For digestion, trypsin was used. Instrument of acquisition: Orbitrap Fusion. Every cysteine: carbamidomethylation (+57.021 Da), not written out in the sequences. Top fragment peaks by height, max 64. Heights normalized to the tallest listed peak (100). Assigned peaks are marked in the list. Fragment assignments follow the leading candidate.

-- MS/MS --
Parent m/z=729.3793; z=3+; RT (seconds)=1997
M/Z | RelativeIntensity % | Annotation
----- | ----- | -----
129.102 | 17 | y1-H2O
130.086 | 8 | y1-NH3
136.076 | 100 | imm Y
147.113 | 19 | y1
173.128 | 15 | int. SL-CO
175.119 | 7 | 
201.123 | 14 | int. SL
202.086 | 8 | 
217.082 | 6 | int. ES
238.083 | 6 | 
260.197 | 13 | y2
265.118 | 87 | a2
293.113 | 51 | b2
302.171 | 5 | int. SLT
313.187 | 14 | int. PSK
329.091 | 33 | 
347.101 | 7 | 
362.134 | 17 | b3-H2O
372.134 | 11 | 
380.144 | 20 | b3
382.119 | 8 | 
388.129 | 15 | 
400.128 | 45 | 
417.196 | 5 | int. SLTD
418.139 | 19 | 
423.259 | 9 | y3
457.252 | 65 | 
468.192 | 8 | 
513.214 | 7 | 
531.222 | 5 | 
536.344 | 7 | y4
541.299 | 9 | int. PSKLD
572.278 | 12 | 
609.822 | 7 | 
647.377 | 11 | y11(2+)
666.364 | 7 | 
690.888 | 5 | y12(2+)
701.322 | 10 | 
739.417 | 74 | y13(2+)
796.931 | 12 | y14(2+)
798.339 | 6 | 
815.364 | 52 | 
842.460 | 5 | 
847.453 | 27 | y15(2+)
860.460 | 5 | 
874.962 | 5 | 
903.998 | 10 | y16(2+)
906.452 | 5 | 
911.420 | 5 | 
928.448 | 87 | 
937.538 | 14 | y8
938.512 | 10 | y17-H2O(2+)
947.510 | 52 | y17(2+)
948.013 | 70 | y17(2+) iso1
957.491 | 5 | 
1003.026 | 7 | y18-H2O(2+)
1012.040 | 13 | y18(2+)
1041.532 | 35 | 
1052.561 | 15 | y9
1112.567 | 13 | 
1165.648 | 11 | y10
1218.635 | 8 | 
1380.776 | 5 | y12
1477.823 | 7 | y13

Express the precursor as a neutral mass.
Neutral mass = 3 × (m/z − 1.00728) = 2185.116 Da.

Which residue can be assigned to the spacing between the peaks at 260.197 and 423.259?
A gap of 163.062 fits tyrosine (Y), residue mass 163.063.

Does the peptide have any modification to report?
No, none.

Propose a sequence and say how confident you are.
YESLTDPSKLDSGKELYIK
Assignment confidence: near certain, 99%
Runners-up: -

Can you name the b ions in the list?
b2 and b3.